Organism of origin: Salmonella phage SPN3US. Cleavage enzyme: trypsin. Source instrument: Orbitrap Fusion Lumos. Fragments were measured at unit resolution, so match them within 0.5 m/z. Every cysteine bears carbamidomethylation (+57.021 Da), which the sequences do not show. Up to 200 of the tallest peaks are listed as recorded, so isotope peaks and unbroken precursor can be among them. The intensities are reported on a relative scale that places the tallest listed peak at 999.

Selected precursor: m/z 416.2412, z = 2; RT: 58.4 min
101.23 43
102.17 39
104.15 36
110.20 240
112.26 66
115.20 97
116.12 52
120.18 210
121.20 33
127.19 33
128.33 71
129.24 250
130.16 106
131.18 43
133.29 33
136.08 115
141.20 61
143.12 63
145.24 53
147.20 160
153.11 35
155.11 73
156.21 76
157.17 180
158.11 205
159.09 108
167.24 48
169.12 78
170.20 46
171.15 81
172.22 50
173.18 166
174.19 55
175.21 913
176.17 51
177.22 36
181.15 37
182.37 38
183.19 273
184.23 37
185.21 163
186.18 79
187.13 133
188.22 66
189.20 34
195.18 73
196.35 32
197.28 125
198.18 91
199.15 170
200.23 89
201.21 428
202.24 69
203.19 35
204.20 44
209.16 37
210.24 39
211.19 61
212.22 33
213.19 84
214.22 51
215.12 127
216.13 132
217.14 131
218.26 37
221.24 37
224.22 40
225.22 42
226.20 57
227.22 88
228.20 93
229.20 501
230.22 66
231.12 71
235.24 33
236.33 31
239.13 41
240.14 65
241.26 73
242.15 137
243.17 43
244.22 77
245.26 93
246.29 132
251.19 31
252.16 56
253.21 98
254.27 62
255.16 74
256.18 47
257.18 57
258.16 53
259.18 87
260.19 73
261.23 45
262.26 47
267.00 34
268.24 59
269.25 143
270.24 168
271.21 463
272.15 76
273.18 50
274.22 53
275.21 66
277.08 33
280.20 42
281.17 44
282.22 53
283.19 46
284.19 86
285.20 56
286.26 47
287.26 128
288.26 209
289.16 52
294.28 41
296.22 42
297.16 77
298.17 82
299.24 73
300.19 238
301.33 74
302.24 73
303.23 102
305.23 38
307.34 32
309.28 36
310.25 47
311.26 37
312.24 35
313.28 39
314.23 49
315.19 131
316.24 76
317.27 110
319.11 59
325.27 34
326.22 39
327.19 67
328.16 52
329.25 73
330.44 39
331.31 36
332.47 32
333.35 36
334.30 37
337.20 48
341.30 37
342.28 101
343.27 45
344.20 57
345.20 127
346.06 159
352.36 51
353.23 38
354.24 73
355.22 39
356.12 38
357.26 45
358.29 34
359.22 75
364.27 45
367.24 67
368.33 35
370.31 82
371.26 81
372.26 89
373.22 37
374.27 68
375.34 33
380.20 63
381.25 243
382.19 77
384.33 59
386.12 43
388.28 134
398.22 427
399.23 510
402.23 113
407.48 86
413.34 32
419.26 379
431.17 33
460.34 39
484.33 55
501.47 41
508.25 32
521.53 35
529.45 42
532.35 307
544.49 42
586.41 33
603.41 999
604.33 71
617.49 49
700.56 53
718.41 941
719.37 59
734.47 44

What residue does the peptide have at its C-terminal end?
Arginine, symbol R.

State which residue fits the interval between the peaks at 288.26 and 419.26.
The gap amounts to 131.00; the matching residue is methionine (M) at residue mass 131.04.

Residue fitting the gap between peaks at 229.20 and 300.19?
It works out to 70.99, which fits alanine (A) (residue mass 71.04).

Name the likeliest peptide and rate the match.
LDALMLR
Estimated confidence: secure

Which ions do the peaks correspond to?
157.17: y1-H2O, 158.11: y1-NH3, 175.21: y1, 201.21: a2, 211.19: b2-H2O, 229.20: b2, 270.24: y2-H2O, 271.21: y2-NH3, 282.22: b3-H2O, 288.26: y2, 300.19: b3, 402.23: y3-NH3, 407.48: prec-H2O(2+), 419.26: y3, 532.35: y4, 603.41: y5, 604.33: y5 isotope, 718.41: y6, 719.37: y6 isotope

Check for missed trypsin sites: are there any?
Missed cleavages: none.

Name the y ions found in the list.
y1, y2, y3, y4, y5 and y6.

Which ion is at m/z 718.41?
What appears at m/z 718.41 is y6, namely the last 6 residues (DALMLR), charge 1+.